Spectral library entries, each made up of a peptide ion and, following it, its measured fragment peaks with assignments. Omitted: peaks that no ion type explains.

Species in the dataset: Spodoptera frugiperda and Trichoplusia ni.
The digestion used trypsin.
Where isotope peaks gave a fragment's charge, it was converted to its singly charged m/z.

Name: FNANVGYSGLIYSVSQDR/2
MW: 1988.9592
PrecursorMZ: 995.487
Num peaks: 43
120.081 44 F immonium
136.076 28 Y immonium
158.092 6 y1-NH3+
171.112 3 int GL
175.119 42 y1+
186.087 22 int NA
186.123 8 int NV-CO
214.119 8 int NV
216.097 4 int SQ
227.175 2 int LI
234.124 4 a2+
245.093 9 b2-NH3+
262.118 51 b2+
285.157 4 int ANV
290.146 4 y2+
300.129 7 int NAN
316.128 4 b3-NH3+
333.155 19 b3+
399.197 6 int NANV
418.204 3 y3+
419.200 5 a4+
430.172 11 b4-NH3+
447.198 13 b4+
488.212 5 y4-NH3+
505.236 21 y4+
518.270 5 a5+
529.240 7 b5-NH3+
546.268 10 b5+
586.259 5 b6-NH3+
604.308 7 y5+
674.314 3 y6-NH3+
691.335 23 y6+
749.324 3 b7-NH3+
837.370 5 y7-NH3+
854.397 37 y7+
967.482 25 y8+
1137.588 31 y10+
1224.621 50 y11+
1387.681 24 y12+
1426.687 5 y13-H2O+
1444.704 100 y13+
1543.781 13 y14+
1657.813 6 y15+
ID confidence: almost certain